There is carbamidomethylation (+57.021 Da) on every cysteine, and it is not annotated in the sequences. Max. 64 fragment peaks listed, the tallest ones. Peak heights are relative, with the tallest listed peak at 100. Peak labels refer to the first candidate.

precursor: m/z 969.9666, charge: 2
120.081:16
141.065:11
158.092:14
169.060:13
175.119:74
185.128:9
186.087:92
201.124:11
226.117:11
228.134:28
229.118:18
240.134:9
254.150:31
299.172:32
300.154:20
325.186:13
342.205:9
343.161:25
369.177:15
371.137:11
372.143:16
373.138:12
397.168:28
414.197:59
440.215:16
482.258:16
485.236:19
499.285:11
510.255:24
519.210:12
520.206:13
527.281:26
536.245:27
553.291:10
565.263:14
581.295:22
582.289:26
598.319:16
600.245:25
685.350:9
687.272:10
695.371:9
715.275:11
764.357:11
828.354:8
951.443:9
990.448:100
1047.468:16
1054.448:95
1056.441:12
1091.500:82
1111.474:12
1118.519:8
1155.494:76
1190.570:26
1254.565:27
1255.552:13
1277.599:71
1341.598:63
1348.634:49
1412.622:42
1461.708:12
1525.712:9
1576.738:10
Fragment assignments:
* 158.092 = a2
* 169.060 = b2-NH3
* 175.119 = y1
* 185.128 = internal LA
* 186.087 = b2
* 201.124 = internal VT
* 228.134 = internal NL
* 229.118 = internal LD
* 299.172 = b3
* 300.154 = internal DLA
* 343.161 = internal NLD
* 397.168 = b4-NH3
* 414.197 = b4
* 499.285 = a5
* 510.255 = b5-NH3
* 519.210 = y8-NH3 2+
* 527.281 = b5
* 536.245 = y4-CH4SO
* 581.295 = b6-NH3
* 598.319 = b6
* 600.245 = y4
* 685.350 = b7
* 715.275 = y5
* 764.357 = y6-CH4SO
* 828.354 = y6
* 990.448 = y8-CH4SO
* 1054.448 = y8
* 1091.500 = y9-CH4SO
* 1155.494 = y9
* 1190.570 = y10-CH4SO
* 1254.565 = y10
* 1277.599 = y11-CH4SO
* 1341.598 = y11
* 1348.634 = y12-CH4SO
* 1412.622 = y12
* 1525.712 = y13
* 1576.738 = y14-CH4SO
Plausible peptides:
1. ANLDLASVTPELDM(ox)YDR | 0.90
Calculated mass: 1937.9041 Da
Mass error: +7.5 ppm
Bonds covered: 12 of 16
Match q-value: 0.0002
Measured neutral mass: 1937.919 Da

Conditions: Digested with trypsin. Acquired on Q Exactive with HCD.